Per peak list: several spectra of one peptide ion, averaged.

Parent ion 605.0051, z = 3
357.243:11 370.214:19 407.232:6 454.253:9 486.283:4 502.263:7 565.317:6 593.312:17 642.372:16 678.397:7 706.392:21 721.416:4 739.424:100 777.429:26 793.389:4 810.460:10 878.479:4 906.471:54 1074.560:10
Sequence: GVLHWIAEPAPGVEPLK (prob. 0.99)
Elemental formula: C86H133N21O22 | Calculated monoisotopic mass: 1811.9934 Da | Backbone bonds with an ion: 11 of 16
Assignments:
357.243 11 y3
370.214 19 y7++
407.232 6 b4
454.253 9 y9++
486.283 4 y4
502.263 7 b9++
565.317 6 a5
593.312 17 b5
642.372 16 y6
678.397 7 a6
706.392 21 b6
721.416 4 y7-H2O
739.424 100 y7
777.429 26 b7
793.389 4 none
810.460 10 y8
878.479 4 y16++
906.471 54 b8
1074.560 10 b10

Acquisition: Organism(s): Zea mays. Fragmentation | CID.